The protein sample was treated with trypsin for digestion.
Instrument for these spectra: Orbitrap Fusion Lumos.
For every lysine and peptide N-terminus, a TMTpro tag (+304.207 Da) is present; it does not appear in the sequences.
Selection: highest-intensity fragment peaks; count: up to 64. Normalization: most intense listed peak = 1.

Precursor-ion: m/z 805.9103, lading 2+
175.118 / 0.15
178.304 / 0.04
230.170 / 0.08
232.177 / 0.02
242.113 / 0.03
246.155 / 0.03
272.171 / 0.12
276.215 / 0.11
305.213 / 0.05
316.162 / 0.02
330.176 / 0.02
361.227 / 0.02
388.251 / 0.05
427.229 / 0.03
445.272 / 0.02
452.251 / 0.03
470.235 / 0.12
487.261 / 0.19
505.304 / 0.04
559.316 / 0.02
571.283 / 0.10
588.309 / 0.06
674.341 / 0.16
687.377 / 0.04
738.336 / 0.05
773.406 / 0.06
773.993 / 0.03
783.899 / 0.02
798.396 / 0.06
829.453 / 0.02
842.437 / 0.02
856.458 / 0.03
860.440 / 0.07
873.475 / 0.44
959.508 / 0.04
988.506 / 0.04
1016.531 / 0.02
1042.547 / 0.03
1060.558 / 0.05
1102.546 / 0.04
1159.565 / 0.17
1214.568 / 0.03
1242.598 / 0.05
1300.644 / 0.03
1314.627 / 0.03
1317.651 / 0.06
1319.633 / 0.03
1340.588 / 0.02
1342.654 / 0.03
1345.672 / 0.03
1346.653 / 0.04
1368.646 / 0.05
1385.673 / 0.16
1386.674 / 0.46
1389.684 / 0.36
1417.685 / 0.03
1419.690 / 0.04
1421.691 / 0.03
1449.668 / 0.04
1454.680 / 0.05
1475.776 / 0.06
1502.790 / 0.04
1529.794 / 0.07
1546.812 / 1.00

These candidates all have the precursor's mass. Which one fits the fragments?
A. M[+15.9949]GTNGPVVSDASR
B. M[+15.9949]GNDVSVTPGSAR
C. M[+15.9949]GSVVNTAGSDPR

B, i.e. M[+15.9949]GNDVSVTPGSAR. b and y ions with a match: 4 for A, 11 for B and 5 for C.

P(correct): 99%
Peak assignments: y9 (873.48), y5 (487.26), y12 (1159.57), b4-64 (674.34), y1 (175.12), y5-17 (470.24), y6-17 (571.28), b6-64 (860.44), y6 (588.31), b5-64 (773.41), b8-64 (1060.56), tag ion (305.21), b4 (738.34), y7 (687.38), y10 (988.51), y11 (1102.55), b7-64 (959.51), y9-17 (856.46), b1 (452.25), y2 (246.16), int. PGS (242.11), b3-64 (559.32), b2-64 (445.27), y3-17 (316.16)